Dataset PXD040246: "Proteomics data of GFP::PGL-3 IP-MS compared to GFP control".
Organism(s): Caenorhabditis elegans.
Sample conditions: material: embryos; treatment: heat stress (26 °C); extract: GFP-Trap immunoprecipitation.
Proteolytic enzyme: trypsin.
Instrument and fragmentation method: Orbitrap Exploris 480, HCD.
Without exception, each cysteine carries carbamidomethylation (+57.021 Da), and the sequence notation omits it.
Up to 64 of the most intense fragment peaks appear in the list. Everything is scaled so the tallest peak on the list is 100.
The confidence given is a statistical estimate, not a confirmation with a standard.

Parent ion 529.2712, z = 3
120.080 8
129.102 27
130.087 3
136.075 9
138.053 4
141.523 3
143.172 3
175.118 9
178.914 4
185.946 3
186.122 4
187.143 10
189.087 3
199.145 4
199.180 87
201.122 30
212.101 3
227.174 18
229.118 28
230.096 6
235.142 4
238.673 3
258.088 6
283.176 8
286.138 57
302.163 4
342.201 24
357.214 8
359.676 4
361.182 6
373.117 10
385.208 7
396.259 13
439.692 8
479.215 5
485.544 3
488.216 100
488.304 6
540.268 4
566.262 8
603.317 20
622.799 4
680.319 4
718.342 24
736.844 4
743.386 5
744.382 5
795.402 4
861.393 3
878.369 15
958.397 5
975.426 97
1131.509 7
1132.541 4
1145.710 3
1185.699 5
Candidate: LIDIGVPCN[Deamidated]NKGER, 0.99
Formula: C66H112N20O23S
Monoisotopic mass: 1584.7930 Da
Intensity explained: 78%
From protein: Small ribosomal subunit protein uS2 (rps-0, P46769)
Taxon: Caenorhabditis elegans
Matched peaks: 175.12 = y1, 186.12 = internal-KG, 199.18 = a2, 201.12 = internal-ID-CO, 227.17 = b2, 229.12 = internal-ID, 230.10 = internal-PC-CO, 258.09 = internal-PC, 286.14 = internal-DIG, 302.16 = y5^2+, 342.20 = b3, 359.68 = y6^2+, 361.18 = y3, 373.12 = internal-PCN[Deamidated], 385.21 = internal-DIGV, 439.69 = y7^2+, 479.22 = y8-H2O^2+, 488.22 = y8^2+, 566.26 = y10^2+, 603.32 = y5, 622.80 = y11^2+, 680.32 = y12^2+, 718.34 = y6, 878.37 = y7, 958.40 = y8-NH3, 975.43 = y8, 1131.51 = y10